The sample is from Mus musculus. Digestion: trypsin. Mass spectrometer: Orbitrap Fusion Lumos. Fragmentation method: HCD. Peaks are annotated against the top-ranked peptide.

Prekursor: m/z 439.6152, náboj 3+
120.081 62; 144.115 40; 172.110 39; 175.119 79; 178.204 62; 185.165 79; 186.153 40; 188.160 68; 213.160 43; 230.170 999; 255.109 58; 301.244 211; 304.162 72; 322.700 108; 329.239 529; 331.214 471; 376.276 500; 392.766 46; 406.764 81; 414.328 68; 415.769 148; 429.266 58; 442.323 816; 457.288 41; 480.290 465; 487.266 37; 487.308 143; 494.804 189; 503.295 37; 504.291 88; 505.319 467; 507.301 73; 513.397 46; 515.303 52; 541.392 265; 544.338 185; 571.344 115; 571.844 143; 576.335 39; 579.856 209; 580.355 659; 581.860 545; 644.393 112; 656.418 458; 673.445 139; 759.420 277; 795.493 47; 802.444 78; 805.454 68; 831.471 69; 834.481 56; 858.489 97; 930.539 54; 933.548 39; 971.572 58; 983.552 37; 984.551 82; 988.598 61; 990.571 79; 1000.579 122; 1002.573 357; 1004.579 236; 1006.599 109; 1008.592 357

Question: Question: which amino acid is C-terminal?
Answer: Lysine, K.

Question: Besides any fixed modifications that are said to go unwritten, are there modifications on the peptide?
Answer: Yes, report a TMT 6/10/11-plex tag on the N-terminus and a TMT 6/10/11-plex tag on K7.

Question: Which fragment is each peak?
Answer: 376.276 y1 | 505.319 y2 | 331.214 y3²⁺ | 988.598 y6 | 494.804 y6²⁺ | 329.239 b1 | 442.323 b2 | 541.392 b3 | 656.418 b4 | 406.764 b5²⁺ | 487.308 y2-H2O | 644.393 y3-NH3 | 322.700 y3-NH3²⁺ | 759.420 y4-NH3 | 858.489 y5-NH3 | 971.572 y6-NH3 | 795.493 b5-NH3 | 301.244 a1 | 414.328 a2 | 513.397 a3 | 185.165 internal LV-CO | 213.160 internal LV | 230.170 intact tag

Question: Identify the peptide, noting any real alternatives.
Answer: (tmt)-VLVDREK(tmt) (confidence 0.99)

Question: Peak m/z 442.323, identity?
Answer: Ion: b2. m/z: 442.323. Corresponds to the first 2 residues (VL), charge 1+.